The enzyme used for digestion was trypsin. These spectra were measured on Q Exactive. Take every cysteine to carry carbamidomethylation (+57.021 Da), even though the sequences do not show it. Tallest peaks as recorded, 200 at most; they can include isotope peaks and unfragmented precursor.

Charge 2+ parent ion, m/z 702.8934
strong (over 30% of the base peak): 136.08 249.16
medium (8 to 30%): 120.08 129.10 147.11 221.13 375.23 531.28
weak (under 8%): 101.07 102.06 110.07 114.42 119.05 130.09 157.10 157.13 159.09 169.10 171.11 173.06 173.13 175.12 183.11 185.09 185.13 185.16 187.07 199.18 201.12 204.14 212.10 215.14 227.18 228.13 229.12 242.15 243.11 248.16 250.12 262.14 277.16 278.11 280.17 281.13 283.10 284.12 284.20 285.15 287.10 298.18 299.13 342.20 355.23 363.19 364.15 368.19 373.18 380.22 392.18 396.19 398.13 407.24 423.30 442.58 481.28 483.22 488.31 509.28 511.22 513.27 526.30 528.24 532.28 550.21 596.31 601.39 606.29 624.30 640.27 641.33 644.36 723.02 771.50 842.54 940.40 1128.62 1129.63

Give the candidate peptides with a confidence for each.
YIDGNAGLLILDK [99%]

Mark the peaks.
y1 = 147.11 | y2 = 262.14 | y3 = 375.23 | y4 = 488.31 | y5 = 601.39 | y7 = 771.50 | y8 = 842.54 | y11 = 1128.62 | b2 = 277.16 | b3 = 392.18 | y1-18 = 129.10 | y1-17 = 130.09 | a2 = 249.16 | internal-GL = 171.11 | internal-DG = 173.06 | internal-LL-28 = 199.18 | internal-ID-28 = 201.12 | internal-LL = 227.18 | internal-ID = 229.12 | internal-AGL = 242.15 | internal-GNA = 243.11 | internal-GLL = 284.20 | internal-DGN = 287.10 | internal-ILD = 342.20 | internal-AGLL = 355.23 | Imm-Y = 136.08

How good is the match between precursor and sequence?
Referenced to the computed m/z of 702.8903, the error is +4.4 ppm.

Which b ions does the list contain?
b2 and b3.

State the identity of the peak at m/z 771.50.
m/z 771.50 is due to y7, that is, the last 7 residues (GLLILDK), charge 1+.